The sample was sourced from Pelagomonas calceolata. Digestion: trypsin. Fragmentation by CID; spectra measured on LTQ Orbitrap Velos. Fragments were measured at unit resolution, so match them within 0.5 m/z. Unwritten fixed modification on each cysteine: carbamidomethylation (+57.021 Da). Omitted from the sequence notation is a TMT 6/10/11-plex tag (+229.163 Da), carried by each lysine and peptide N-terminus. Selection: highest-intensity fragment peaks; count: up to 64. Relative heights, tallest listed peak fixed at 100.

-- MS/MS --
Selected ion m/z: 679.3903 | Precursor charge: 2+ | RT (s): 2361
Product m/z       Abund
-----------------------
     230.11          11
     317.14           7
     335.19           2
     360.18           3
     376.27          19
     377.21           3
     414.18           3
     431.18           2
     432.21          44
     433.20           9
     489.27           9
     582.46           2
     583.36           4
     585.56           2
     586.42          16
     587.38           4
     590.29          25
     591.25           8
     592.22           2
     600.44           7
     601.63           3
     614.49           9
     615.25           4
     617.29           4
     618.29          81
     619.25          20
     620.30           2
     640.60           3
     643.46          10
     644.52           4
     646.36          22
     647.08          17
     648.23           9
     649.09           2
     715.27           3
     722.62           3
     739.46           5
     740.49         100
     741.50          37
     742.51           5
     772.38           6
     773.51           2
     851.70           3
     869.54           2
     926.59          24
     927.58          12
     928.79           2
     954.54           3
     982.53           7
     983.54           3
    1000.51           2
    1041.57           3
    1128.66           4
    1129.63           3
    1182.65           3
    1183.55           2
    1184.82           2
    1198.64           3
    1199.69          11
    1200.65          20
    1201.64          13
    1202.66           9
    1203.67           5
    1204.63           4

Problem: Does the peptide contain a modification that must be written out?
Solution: No, none to report.

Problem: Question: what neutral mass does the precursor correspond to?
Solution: Evaluating 2 × (m/z − 1.00728) gives 1356.766 Da.

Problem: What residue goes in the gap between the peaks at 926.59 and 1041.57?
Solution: The difference is 114.98, which corresponds to aspartate (D), residue mass 115.03.

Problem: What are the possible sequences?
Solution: SDGEPGPLK
Confidence in the match: high, 99%

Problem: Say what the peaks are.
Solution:
mz,ion
376.27,y1 +K
586.42,y3 +PL
643.46,y4 +G
740.49,y5 +P
926.59,y7 +GE
1041.57,y8 +D
317.14,b1 +S
432.21,b2 +D
618.29,b4 +GE
715.27,b5 +P
772.38,b6 +G
982.53,b8 +PL
414.18,b2-H2O
590.29,a4
954.54,a8
489.27,b3 or y2
377.21,y1 isotope
433.20,b2 isotope
587.38,y3 isotope
619.25,b4 isotope
644.52,y4 isotope
741.50,y5 isotope
773.51,b6 isotope
927.58,y7 isotope
983.54,b8 isotope

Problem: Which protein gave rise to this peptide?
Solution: IPT/TIG domain-containing protein (PCAL00307_LOCUS12228, A0A7S3ZX14), residues 194 to 202; it is shared, with other genes numbering 1.

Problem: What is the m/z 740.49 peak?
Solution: The m/z 740.49 peak is y5, meaning the last 5 residues (PGPLK), charge 1+.

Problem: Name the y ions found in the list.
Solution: y1, y3, y4, y5, y7 and y8.

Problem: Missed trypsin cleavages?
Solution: None.